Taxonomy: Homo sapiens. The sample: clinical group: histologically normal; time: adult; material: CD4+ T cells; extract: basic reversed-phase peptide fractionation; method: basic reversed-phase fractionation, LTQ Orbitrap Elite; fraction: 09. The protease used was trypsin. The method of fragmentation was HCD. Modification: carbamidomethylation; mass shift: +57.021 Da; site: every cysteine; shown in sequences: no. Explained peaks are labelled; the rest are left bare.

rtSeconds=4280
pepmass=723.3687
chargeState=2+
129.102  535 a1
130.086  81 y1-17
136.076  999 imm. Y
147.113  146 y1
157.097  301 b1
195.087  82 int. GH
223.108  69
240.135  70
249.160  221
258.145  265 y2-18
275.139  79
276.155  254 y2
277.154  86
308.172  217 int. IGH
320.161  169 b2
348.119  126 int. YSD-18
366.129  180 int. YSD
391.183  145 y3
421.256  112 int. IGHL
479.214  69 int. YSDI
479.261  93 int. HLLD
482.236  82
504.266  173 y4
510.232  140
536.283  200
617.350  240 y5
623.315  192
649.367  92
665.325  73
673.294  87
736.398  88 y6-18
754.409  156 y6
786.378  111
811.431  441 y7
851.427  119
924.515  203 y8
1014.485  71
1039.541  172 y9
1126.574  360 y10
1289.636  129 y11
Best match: [Carbamyl]-LYSDIGHLLDEK
Estimated probability: 99%
Alternatives: none
PTMs: carbamylation on the N-terminus
Formula: C64H100N16O22
Explained intensity: 77%
Protein: Sestrin-3 (SESN3, P58005)
Protein positions: 367-378
Organism: Homo sapiens
Residues whose order the peaks leave open: none